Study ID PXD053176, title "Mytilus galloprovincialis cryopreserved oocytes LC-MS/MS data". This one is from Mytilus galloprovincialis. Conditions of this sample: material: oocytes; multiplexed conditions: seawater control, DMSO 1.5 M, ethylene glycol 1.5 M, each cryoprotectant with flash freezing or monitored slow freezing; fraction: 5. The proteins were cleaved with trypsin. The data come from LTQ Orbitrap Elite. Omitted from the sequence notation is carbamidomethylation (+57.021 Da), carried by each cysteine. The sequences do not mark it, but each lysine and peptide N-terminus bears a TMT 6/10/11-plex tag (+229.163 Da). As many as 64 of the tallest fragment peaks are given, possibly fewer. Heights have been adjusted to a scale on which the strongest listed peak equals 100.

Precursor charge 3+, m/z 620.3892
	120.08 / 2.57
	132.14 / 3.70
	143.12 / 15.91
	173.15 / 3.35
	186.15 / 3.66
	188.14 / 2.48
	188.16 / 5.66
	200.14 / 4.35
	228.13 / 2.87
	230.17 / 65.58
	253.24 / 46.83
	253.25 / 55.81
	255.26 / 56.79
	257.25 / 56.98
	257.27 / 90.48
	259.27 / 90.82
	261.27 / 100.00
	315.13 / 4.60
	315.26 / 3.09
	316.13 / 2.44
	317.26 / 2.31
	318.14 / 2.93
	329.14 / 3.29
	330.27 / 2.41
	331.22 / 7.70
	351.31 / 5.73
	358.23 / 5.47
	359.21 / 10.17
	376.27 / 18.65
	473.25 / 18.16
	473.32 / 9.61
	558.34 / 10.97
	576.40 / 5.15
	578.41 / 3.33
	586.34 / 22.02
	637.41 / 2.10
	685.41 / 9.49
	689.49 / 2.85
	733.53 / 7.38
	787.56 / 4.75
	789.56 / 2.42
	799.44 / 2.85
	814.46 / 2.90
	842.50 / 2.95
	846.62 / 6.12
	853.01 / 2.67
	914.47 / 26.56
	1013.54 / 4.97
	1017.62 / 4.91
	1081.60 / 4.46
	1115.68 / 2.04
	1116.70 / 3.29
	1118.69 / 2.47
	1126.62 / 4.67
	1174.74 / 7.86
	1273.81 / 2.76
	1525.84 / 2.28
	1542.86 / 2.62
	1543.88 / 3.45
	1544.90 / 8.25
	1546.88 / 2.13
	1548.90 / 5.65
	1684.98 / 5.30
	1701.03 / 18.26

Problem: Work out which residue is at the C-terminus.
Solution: Lysine [K].

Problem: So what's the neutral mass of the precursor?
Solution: It comes to 1858.146 Da, via (m/z − 1.00728) × 3.

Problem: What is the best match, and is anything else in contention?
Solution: ENIVNDVIKK (very high, 99%)

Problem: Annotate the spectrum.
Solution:
230.17	intact tag
331.22	a(1)
359.21	b(1)
376.27	y(1)
473.25	b(2)
558.34	a(3)
586.34	b(3)
637.41	y(7)(2+)
685.41	b(4)
733.53	y(2)
799.44	b(5)
846.62	y(3)
914.47	b(6)
1013.54	b(7)
1126.62	b(8)
1174.74	y(6)
1273.81	y(7)